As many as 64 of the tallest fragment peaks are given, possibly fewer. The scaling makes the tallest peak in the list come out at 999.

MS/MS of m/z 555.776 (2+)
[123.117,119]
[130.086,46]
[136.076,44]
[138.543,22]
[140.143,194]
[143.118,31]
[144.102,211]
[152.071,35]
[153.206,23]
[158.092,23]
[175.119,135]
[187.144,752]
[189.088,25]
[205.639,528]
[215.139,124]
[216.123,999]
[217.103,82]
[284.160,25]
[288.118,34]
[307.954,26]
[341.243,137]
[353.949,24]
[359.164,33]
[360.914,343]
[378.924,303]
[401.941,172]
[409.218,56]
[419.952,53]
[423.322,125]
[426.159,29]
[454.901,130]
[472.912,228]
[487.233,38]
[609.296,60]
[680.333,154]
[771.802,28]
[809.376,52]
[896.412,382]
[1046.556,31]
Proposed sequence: TLSEAAEAYR
Match confidence: near certain
Modified residues: none
Formula: C47H75N13O18
Monoisotopic mass: 1109.5353 Da
Bond coverage: 6 of 9
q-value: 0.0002
From protein: Prokaryotic stomatin (PF1534, Q8U0Q1)
Location: 250-259
Taxon: Pyrococcus furiosus
Observed mass: 1109.537 Da
Residues the ladder does not order: T1-L2, A6-E7, A8-Y9
Interpreted peaks: immonium Y = 136.076, y1-17 = 158.092, y1 = 175.119, a2 = 187.144, b2 = 215.139, b3-18 = 284.160, internal-SEA = 288.118, y3 = 409.218, y5 = 609.296, y6 = 680.333, y7 = 809.376, y8 = 896.412

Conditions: The sample was prepared from Pyrococcus furiosus. Sample conditions: strain: HisOnly; material: His-tag affinity eluate from cell lysate; genotype: plasmid expressing 6xHis-tag only; treatment: pulldown bait: His-tag only (control); time: 12 hours growth; medium: half-strength SME with yeast extract, peptone, pyruvate; setting: 95 °C, anaerobic. Protein cleavage by trypsin. The instrument was Q Exactive HF.